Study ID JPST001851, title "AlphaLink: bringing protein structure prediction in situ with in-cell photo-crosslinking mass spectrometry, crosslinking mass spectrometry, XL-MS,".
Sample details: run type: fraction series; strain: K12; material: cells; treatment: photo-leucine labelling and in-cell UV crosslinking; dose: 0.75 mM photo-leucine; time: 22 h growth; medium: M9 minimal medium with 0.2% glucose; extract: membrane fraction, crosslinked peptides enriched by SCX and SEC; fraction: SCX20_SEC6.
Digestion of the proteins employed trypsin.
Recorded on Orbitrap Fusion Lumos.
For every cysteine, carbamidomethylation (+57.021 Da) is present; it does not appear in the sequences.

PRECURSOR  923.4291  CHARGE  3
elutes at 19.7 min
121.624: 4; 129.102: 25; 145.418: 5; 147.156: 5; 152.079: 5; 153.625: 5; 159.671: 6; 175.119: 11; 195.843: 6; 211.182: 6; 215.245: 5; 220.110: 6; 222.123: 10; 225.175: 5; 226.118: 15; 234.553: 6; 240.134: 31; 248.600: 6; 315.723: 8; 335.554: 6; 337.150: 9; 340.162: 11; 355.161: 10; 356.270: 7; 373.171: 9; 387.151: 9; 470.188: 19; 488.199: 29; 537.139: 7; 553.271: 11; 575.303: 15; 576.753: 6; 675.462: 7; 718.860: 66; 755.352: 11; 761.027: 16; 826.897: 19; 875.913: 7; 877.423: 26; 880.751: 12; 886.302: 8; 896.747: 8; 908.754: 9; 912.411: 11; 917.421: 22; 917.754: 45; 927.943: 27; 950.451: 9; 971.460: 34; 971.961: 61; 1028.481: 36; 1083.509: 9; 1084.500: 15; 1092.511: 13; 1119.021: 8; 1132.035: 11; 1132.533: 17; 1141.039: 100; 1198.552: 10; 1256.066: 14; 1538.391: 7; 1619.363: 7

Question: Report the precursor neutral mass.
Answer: First m/z − 1.00728, then × 3: 2767.265 Da.

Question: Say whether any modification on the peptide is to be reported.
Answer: No reportable modification.

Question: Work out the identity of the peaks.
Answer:
175.119: y1 +R
553.271: y5
575.303: y10 2+
718.860: y13 2+ +TGE
826.897: y15 2+ +TD
877.423: y16 2+ +T
927.943: y17 2+ +T
971.460: y18 2+ +S
1028.481: y19 2+ +N
1092.511: y20 2+ +Q
1141.039: y21 2+ +P
1198.552: y22 2+ +D
1256.066: y23 2+ +D
373.171: b3 +EKD
488.199: b4 +D
1083.509: y20-H2O 2+
1132.035: y21-H2O 2+
1132.533: y21-NH3 2+
240.134: b2-H2O
355.161: b3-H2O
470.188: b4-H2O
917.421: precursor-H2O 3+
917.754: precursor-NH3 3+
226.118: internal-PQ
340.162: internal-PQN
971.961: y18 2+ M+1

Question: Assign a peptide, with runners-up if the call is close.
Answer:
#1 EKDDPQNSTTTDTGETPRIEGFSSR, probability 99%

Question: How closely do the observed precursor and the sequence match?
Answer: The error is +4.4 ppm relative to the theoretical m/z of 923.4250.

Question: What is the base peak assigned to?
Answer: m/z 1141.039 = y21 2+; the last 21 residues (PQNSTTTDTGETPRIEGFSSR), charge 2+.

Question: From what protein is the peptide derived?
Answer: Colicin I receptor (cirA, P17315), residues 211 to 235.